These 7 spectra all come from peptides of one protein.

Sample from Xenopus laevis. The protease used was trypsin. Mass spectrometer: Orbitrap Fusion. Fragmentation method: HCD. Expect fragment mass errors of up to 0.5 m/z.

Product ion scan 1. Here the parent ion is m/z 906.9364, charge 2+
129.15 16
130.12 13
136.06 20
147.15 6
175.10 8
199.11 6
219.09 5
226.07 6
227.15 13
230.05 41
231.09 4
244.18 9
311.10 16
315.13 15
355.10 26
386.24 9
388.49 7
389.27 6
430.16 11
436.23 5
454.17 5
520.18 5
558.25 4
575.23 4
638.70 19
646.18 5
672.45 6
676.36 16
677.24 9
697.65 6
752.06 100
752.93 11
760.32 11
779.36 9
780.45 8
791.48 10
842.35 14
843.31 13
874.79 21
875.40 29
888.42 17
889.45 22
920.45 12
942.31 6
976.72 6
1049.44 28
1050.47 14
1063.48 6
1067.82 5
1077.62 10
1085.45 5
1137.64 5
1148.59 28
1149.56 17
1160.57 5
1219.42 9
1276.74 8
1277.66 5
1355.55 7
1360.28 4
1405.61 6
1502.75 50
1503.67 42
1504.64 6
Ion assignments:
| m/z | ion |
|---|---|
| 175.10 | y1 |
| 311.10 | b2 |
| 520.18 | b4-17 |
| 558.25 | y5-17 |
| 638.70 | y11^2 |
| 676.36 | y6 |
| 677.24 | y6 isotope |
| 752.06 | y13^2 |
| 791.48 | y7 |
| 875.40 | b7-18 |
| 920.45 | y8 |
| 1049.44 | y9 |
| 1050.47 | y9 isotope |
| 1137.64 | b9 |
| 1148.59 | y10 |
| 1149.56 | y10 isotope |
| 1276.74 | y11 |
| 1277.66 | y11 isotope |
| 1405.61 | y12 |
| 1502.75 | y13 |
| 1503.67 | y13 isotope |
Rank 1: YM[Oxidation]PEKVEEDTSSILR
Match confidence: 99%
Also possible: none found

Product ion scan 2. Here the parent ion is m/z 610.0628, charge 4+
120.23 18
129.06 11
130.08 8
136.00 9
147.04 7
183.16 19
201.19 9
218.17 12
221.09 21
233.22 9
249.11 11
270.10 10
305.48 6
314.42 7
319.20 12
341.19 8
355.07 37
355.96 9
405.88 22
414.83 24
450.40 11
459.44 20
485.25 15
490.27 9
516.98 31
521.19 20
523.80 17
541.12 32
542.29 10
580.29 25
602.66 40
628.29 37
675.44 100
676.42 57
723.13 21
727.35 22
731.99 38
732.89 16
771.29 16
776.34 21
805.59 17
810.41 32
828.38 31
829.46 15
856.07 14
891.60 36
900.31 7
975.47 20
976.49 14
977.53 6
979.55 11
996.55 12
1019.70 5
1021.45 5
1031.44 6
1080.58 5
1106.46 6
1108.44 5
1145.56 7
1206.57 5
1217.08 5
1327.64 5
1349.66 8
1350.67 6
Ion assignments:
| m/z | ion |
|---|---|
| 129.06 | a1 or y1-18 |
| 147.04 | y1 |
| 270.10 | b2 |
| 319.20 | y3 |
| 341.19 | b3 |
| 414.83 | b8^2 |
| 490.27 | y9^2 |
| 521.19 | y5 |
| 541.12 | b5 or y10^2 |
| 628.29 | b6 |
| 675.44 | y13^2 |
| 727.35 | b7 |
| 731.99 | y14^2 |
| 771.29 | y7 |
| 805.59 | y15^2 |
| 810.41 | b8-18 |
| 828.38 | b8 |
| 829.46 | b8 isotope |
| 856.07 | y16^2 |
| 975.47 | b9 |
| 976.49 | b9 isotope |
| 979.55 | y9 |
| 1080.58 | y10 |
| 1145.56 | b11 |
| 1349.66 | y13 |
| 1350.67 | y13 isotope |
Rank 1: RLAAESVTFIGPDTHAIHAMGDK
Match confidence: 99%
Also possible: none found

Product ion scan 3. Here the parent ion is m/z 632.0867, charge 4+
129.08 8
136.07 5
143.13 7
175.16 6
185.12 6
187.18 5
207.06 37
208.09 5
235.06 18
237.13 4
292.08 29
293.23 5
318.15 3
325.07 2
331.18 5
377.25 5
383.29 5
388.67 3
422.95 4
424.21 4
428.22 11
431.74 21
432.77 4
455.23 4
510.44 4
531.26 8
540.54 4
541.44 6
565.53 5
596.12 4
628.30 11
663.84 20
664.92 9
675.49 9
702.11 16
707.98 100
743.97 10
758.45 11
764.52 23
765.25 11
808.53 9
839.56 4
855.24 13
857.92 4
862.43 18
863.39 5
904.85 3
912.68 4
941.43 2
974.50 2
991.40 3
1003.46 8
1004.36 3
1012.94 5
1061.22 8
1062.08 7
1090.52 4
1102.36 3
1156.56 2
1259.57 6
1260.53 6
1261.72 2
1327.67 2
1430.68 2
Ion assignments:
| m/z | ion |
|---|---|
| 136.07 | imm(Y) |
| 175.16 | y1 |
| 207.06 | a2 |
| 235.06 | b2 |
| 292.08 | b3 |
| 331.18 | y3 |
| 383.29 | y7^2 |
| 428.22 | y4 |
| 431.74 | y8^2 |
| 541.44 | y5 |
| 628.30 | y6 |
| 675.49 | y18^3 |
| 707.98 | y19^3 |
| 764.52 | y21^3 |
| 765.25 | y7 |
| 862.43 | y8 |
| 863.39 | y8 isotope |
| 912.68 | y16^2 |
| 974.50 | y9-17 |
| 991.40 | y9 |
| 1003.46 | y18-18^2 |
| 1012.94 | y18^2 |
| 1061.22 | y19^2 |
Rank 1: SFGLPSIGRLSQYQEPHSLPGVR
Match confidence: 99%
Also possible: none found

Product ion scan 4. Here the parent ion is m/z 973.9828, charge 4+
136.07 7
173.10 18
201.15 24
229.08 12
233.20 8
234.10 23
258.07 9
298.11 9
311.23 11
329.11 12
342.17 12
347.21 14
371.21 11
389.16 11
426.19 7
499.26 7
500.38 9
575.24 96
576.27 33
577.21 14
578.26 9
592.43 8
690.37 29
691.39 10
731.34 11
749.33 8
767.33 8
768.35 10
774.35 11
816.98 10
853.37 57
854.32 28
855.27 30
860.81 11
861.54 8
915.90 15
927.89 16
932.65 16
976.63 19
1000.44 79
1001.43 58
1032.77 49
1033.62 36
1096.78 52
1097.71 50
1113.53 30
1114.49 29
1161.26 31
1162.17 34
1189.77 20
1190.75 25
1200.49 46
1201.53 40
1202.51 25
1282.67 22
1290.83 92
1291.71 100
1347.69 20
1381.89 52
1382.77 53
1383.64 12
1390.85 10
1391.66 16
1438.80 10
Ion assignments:
| m/z | ion |
|---|---|
| 136.07 | imm(Y) |
| 173.10 | a2 |
| 201.15 | b2 |
| 234.10 | y2 |
| 329.11 | b3 |
| 347.21 | y3 |
| 575.24 | y5 |
| 576.27 | y5 isotope |
| 592.43 | b10^2 |
| 690.37 | y6 |
| 691.39 | y6 isotope |
| 731.34 | b6-18 or b20^3 |
| 749.33 | b6 |
| 853.37 | y7 |
| 854.32 | y7 isotope |
| 860.81 | b24^3 |
| 1000.44 | y8 |
| 1001.43 | y8 isotope |
| 1032.77 | b19^2 |
| 1096.78 | b20^2 |
| 1113.53 | y9 |
| 1161.26 | b21^2 |
| 1189.77 | b22^2 |
| 1200.49 | y10 |
| 1201.53 | y10 isotope |
| 1290.83 | b24^2 |
| 1390.85 | b26^2 |
Rank 1: LSQYQEPHSLPGVRVDSGIQEGSDISIFYDPMISK
Match confidence: 99%
Also possible: none found

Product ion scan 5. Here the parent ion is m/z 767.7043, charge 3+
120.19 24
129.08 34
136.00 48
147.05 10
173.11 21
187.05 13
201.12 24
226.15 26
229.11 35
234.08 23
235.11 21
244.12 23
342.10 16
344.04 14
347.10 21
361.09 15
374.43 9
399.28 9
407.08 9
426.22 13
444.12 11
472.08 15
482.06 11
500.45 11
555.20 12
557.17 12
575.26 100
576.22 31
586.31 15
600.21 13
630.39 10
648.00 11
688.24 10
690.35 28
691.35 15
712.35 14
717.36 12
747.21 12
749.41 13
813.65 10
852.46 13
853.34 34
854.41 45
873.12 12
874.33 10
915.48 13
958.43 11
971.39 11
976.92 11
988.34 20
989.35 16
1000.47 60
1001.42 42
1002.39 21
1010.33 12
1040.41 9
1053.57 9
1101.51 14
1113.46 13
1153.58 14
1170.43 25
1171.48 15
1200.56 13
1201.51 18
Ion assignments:
| m/z | ion |
|---|---|
| 129.08 | y1-18 |
| 136.00 | imm(Y) |
| 147.05 | y1 |
| 187.05 | a2 |
| 234.08 | y2 |
| 347.10 | y3 |
| 472.08 | b5 |
| 557.17 | y5-18 or y9^2 |
| 575.26 | y5 |
| 576.22 | y5 isotope |
| 600.21 | b6 |
| 690.35 | y6 |
| 691.35 | y6 isotope |
| 749.41 | y13-18^2 |
| 853.34 | y7 |
| 915.48 | y16^2 |
| 988.34 | b10 |
| 989.35 | b10 isotope |
| 1000.47 | y8 |
| 1001.42 | y8 isotope |
| 1101.51 | b11 or y20^2 |
| 1113.46 | y9 |
| 1170.43 | b12-18 |
| 1171.48 | b12-18 isotope |
| 1200.56 | y10 |
Rank 1: VDSGIQEGSDISIFYDPMISK
Match confidence: 99%
Also possible: none found

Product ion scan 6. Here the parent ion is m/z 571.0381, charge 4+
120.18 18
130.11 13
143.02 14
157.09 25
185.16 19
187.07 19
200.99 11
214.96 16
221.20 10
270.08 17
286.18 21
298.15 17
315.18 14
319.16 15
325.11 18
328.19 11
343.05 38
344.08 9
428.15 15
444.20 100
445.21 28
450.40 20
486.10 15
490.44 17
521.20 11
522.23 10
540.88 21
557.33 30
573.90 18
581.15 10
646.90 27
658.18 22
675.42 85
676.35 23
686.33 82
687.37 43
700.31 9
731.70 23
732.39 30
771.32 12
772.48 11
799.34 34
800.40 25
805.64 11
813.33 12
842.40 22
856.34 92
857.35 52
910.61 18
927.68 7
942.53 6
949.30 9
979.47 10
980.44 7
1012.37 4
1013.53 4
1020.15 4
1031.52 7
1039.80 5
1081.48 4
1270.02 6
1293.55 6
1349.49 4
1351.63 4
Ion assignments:
| m/z | ion |
|---|---|
| 120.18 | imm(F) |
| 130.11 | y1-17 |
| 157.09 | a2 |
| 185.16 | b2 |
| 319.16 | y3 |
| 450.40 | y4 |
| 490.44 | y9^2 |
| 521.20 | y5 |
| 540.88 | y10^2 |
| 646.90 | y12^2 |
| 658.18 | y6 |
| 675.42 | y13^2 |
| 731.70 | y14^2 |
| 771.32 | y7 |
| 805.64 | y15^2 |
| 842.40 | y8 |
| 856.34 | y16^2 |
| 949.30 | y18^2 |
| 979.47 | y9 |
| 980.44 | y9 isotope |
| 1349.49 | y13 |
Rank 1: LAAESVTFIGPDTHAIHAMGDK
Match confidence: 99%
Also possible: none found

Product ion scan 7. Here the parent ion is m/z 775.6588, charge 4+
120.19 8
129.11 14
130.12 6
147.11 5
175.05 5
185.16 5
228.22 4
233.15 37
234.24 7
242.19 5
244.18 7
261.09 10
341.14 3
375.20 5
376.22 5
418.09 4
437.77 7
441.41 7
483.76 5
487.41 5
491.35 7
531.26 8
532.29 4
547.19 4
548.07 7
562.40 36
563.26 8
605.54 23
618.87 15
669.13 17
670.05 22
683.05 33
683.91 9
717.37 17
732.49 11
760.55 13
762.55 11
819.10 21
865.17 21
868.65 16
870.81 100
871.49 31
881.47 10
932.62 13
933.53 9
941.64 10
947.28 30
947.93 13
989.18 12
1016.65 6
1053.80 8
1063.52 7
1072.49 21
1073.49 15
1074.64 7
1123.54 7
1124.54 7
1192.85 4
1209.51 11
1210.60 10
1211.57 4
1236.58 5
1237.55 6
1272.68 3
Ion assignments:
| m/z | ion |
|---|---|
| 175.05 | y1 |
| 233.15 | a2 |
| 261.09 | b2 |
| 376.22 | b3 |
| 418.09 | y3 |
| 441.41 | b7^2 |
| 491.35 | b4 |
| 531.26 | y4 |
| 532.29 | y4 isotope |
| 562.40 | b9^2 |
| 605.54 | y10^2 |
| 618.87 | b10^2 |
| 683.05 | b11^2 |
| 717.37 | y5 |
| 732.49 | b12^2 |
| 762.55 | y13^2 |
| 819.10 | y14^2 |
| 868.65 | y15^2 |
| 870.81 | y22^3 |
| 881.47 | b7 |
| 932.62 | y16^2 |
| 947.28 | y24^3 |
| 989.18 | y17^2 |
| 1053.80 | y18^2 |
| 1072.49 | y9 |
| 1073.49 | y9 isotope |
| 1123.54 | b9 |
| 1209.51 | y10 |
| 1210.60 | y10 isotope |
| 1236.58 | b10 |
Rank 1: FIDDPRHIEIQVLADKHGNALWLNER
Match confidence: 99%
Also possible: none found

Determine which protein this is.
Propionyl-CoA carboxylase alpha chain, mitochondrial (pcca.L, A0A1L8HH71).

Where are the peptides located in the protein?
RLAAESVTFIGPDTHAIHAMGDK (151-173), LAAESVTFIGPDTHAIHAMGDK (152-173), FIDDPRHIEIQVLADKHGNALWLNER (259-284), SFGLPSIGRLSQYQEPHSLPGVR (404-426), LSQYQEPHSLPGVRVDSGIQEGSDISIFYDPMISK (413-447), VDSGIQEGSDISIFYDPMISK (427-447), YMPEKVEEDTSSILR (645-659).

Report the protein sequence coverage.
The peptides cover 108 of the 724 residues, i.e. 15%.